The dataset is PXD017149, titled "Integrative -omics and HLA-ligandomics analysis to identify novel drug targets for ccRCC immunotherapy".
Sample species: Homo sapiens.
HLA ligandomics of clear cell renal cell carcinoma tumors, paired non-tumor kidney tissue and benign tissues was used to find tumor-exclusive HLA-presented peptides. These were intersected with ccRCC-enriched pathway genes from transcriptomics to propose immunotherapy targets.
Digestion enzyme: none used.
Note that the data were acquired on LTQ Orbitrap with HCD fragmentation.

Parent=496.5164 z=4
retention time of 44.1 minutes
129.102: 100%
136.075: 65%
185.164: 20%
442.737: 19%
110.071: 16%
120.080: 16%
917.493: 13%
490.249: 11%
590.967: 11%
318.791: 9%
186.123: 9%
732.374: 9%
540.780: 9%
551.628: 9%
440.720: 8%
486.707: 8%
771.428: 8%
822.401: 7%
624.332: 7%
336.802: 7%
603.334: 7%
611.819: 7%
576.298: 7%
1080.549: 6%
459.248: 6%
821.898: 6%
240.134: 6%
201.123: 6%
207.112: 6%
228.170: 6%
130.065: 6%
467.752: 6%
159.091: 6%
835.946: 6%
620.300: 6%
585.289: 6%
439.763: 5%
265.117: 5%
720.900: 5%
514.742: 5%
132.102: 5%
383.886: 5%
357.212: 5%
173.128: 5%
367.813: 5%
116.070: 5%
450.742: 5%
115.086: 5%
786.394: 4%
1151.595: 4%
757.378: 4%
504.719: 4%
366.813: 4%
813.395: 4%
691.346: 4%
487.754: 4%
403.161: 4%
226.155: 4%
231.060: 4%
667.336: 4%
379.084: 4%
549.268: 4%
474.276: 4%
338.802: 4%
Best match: IVKEYQAAYGKELKDDL [high]
Modified residues: none
Molecular formula: C90H143N21O29
Error: +0.2 ppm
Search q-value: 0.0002
Protein: Annexin A3 (ANXA3, P12429)
Position in protein: 56-72
Taxon: Homo sapiens
Neutral mass: 1982.036 Da
Residues whose order the peaks leave open: I1-V2, Y5-Q6, G10-K11, K14-D16
Explained peaks:
132.10	y(1) +L
490.25	y(4) +KDD
603.33	y(5) +L
732.37	y(6) +E
917.49	y(8) +GK
459.25	y(8)^2
1080.55	y(9) +Y
540.78	y(9)^2
1151.60	y(10) +A
576.30	y(10)^2
611.82	y(11)^2 +A
757.38	y(13)^2 +YQ
821.90	y(14)^2 +E
590.97	y(15)^3 +K
667.34	y(12)-NH3^2
185.16	a(2)
357.21	int VKE
549.27	int KEYQ
136.08	immonium Y
822.40	y(14)^2+i